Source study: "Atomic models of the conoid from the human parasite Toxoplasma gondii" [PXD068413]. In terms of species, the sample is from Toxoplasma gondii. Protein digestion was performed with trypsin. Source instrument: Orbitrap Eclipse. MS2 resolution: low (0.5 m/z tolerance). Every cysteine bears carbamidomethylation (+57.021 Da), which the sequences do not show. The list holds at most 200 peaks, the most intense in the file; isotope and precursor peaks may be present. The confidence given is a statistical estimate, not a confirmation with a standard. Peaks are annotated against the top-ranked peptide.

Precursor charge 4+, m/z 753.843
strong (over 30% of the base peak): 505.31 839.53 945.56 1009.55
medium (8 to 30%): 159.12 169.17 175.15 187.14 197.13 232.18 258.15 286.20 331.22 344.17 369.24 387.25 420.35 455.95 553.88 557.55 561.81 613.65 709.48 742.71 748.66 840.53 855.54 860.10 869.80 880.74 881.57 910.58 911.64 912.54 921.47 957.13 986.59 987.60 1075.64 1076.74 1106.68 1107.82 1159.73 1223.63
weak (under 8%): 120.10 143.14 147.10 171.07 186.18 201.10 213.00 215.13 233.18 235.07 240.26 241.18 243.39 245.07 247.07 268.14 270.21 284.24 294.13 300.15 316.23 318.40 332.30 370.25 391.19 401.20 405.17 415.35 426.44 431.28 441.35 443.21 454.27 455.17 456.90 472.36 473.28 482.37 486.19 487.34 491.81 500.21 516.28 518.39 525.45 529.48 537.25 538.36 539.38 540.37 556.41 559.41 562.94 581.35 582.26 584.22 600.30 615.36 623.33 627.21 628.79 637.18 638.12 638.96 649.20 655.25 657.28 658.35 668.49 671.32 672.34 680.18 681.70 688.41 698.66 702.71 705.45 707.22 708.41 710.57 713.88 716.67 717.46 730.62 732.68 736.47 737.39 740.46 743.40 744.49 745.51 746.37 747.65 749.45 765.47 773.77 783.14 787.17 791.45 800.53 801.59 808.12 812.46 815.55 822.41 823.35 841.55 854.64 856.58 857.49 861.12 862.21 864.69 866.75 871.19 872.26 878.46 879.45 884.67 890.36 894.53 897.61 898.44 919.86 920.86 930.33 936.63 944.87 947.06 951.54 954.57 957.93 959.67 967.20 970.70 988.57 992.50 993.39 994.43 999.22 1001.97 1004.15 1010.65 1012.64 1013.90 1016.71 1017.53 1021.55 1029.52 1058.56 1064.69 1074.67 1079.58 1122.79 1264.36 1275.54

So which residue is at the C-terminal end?
R = arginine.

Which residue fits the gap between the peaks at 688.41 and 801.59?
The gap amounts to 113.18; the matching residue is leucine or isoleucine (L/I) at residue mass 113.08.

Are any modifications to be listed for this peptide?
Yes, it is modified: oxidation on M17.

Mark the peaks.
175.15 y1; 420.35 y7 2+; 455.95 y8 2+; 472.36 y3; 505.31 y9 2+; 553.88 y10 2+; 688.41 b7; 801.59 b8; 839.53 y7; 840.53 y7 M+1; 880.74 b16 2+; 910.58 y8; 911.64 y8 M+1; 1009.55 y9; 1010.65 y9 M+1; 1106.68 y10; 1107.82 y10 M+1

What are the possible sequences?
IGLSDSDLLDFHSDDEM[Oxidation]PVAPAAQCHR 0.99

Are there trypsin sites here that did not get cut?
The peptide contains none.